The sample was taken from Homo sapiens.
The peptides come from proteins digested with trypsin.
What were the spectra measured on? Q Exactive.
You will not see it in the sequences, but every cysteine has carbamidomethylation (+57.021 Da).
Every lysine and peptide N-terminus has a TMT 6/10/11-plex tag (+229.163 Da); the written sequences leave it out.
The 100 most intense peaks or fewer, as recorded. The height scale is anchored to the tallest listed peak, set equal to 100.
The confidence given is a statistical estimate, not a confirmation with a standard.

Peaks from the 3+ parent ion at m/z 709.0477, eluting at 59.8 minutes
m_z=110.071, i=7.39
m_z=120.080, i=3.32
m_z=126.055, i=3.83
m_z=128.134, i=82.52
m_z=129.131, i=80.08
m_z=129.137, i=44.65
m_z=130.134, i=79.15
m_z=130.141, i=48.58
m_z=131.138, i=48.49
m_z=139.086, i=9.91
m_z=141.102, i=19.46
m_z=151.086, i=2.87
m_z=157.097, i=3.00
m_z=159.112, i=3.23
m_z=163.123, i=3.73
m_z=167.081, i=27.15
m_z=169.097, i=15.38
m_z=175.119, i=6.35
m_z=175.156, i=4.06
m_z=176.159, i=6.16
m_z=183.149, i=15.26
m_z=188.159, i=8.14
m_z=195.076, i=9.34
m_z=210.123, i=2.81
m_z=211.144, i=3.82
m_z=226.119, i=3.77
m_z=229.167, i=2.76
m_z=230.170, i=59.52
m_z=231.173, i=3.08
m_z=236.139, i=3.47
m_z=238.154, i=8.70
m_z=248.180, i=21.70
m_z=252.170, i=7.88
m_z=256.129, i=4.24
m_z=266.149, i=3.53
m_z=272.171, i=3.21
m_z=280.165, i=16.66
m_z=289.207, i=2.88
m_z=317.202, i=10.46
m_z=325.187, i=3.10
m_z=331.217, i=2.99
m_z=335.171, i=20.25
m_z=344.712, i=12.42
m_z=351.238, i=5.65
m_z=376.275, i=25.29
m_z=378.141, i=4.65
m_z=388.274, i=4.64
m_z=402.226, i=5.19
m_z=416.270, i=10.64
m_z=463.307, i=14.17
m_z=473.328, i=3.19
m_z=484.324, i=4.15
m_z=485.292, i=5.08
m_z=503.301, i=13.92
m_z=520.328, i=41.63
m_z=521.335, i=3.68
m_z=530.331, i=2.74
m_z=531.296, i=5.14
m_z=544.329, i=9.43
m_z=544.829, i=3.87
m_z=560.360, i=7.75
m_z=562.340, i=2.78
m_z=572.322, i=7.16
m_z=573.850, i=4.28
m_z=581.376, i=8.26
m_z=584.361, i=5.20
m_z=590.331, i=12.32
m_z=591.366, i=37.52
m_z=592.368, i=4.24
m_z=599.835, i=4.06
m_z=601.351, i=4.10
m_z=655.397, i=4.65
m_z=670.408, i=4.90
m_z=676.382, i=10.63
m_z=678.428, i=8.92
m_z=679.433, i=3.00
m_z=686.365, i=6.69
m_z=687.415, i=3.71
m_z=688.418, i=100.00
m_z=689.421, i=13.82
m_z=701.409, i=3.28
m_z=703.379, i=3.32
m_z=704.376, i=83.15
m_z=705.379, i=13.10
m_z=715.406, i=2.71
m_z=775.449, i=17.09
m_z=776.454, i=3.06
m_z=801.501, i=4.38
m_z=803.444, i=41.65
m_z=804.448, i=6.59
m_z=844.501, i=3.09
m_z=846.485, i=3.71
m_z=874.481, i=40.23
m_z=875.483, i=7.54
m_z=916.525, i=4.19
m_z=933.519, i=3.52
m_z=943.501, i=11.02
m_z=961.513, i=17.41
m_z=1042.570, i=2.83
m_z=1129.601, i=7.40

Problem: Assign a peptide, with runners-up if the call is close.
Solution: SVSSNVASVS(+79.97)PIPAGSK (confidence 99%)

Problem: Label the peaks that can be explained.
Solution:
376.275 y1+
463.307 y2+
520.328 y3+
591.366 y4+
688.418 y5+
344.712 y5++
801.501 y6+
317.202 b1+
416.270 b2+
503.301 b3+
590.331 b4+
704.376 b5+
803.444 b6+
874.481 b7+
961.513 b8+
670.408 y5-H2O+
485.292 b3-H2O+
572.322 b4-H2O+
686.365 b5-H2O+
943.501 b8-H2O+
1042.570 b9-H2O+
1129.601 b10-H3PO4+
289.207 a1+
388.274 a2+
562.340 a4+
775.449 a6+
846.485 a7+
933.519 a8+
676.382 parent-H3PO4+++
141.102 internal PA-CO
169.097 internal PA
183.149 internal PI-CO
211.144 internal PI
226.119 internal PAG
378.141 internal S(+79.97)PI
230.170 tag ion
128.134 reporter ion
129.131 reporter ion
129.137 reporter ion
130.134 reporter ion
130.141 reporter ion
131.138 reporter ion
231.173 tag ion 13C
521.335 y3+ 13C
592.368 y4+ 13C
689.421 y5+ 13C
705.379 b5+ 13C
776.454 a6+ 13C
804.448 b6+ 13C
875.483 b7+ 13C